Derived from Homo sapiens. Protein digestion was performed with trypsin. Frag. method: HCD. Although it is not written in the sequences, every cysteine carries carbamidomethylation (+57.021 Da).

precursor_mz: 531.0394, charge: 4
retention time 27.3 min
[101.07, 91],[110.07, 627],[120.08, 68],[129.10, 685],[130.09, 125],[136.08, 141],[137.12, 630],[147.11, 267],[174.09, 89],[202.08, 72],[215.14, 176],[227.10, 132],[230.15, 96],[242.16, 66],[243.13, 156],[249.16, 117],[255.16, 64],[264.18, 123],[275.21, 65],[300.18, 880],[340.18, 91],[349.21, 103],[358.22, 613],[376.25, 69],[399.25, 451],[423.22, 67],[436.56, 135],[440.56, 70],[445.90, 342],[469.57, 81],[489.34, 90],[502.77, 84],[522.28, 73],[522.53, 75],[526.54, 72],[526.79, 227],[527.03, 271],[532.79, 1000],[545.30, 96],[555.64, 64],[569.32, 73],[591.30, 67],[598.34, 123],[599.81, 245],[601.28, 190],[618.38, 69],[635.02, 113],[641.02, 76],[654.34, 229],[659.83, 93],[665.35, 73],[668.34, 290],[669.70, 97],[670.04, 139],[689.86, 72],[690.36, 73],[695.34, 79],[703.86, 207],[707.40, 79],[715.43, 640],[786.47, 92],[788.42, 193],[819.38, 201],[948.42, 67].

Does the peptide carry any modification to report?
The answer is no.

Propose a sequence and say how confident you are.
- NSQKIDRLDGAHAPELTKK, firm, 99%

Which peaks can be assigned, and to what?
Imm-Q at 101.07 | Imm-H at 110.07 | y1-H2O at 129.10 | y1-NH3 at 130.09 | y1 at 147.11 | a2 at 174.09 | b2 at 202.08 | y2 at 275.21 | y6-H2O²⁺ at 349.21 | y6²⁺ at 358.22 | y3 at 376.25 | b12³⁺ at 445.90 | b13³⁺ at 469.57 | y4 at 489.34 | precursor-H2O⁴⁺ at 526.54 | int. PELTK at 569.32 | b11-NH3²⁺ at 591.30 | b11²⁺ at 599.81 | y5 at 618.38 | b12²⁺ at 668.34 | y18³⁺ at 669.70 | y18³⁺ isotope at 670.04 | b13-NH3²⁺ at 695.34 | b13²⁺ at 703.86 | y6 at 715.43 | y7 at 786.47